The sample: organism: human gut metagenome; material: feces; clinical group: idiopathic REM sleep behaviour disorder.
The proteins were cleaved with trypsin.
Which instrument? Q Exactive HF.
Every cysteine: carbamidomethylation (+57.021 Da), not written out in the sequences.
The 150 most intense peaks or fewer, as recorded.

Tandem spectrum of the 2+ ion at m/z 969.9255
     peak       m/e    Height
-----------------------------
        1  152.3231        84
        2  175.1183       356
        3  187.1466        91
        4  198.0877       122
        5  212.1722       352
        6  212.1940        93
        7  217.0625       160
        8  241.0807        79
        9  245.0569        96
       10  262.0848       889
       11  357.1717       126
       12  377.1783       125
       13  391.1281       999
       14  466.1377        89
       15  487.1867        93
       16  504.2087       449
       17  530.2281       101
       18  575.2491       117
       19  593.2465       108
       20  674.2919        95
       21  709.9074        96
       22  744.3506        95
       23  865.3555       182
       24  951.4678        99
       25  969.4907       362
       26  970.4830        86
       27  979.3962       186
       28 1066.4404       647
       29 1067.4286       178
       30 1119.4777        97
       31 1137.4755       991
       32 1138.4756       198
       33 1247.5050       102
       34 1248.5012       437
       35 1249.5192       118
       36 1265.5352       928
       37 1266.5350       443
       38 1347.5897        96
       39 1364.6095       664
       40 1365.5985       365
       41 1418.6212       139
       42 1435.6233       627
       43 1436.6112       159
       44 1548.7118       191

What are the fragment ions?
175.1183 y1, 198.0877 b2-CH4SO, 245.0569 b2-NH3, 262.0848 b2, 391.1281 b3, 487.1867 b4-NH3, 504.2087 b4, 575.2491 b5, 593.2465 y5, 674.2919 y13-NH3²⁺, 865.3555 y8, 979.3962 y9, 1066.4404 y10, 1119.4777 y11-H2O, 1137.4755 y11, 1138.4756 y11 iso1, 1247.5050 y12-H2O, 1248.5012 y12-NH3, 1265.5352 y12, 1266.5350 y12 iso1, 1347.5897 y13-NH3, 1364.6095 y13, 1418.6212 y14-NH3, 1435.6233 y14, 1548.7118 y15

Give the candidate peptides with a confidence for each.
- M(ox)NELAVQASNGTNSDTDR	high

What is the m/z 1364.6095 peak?
The peak at m/z 1364.6095 belongs to y13, i.e. the last 13 residues (VQASNGTNSDTDR), charge 1+.

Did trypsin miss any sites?
No missed sites.

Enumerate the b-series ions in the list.
b2, b3, b4 and b5.

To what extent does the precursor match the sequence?
Theoretical m/z = 969.9265, thus error = -1.1 ppm.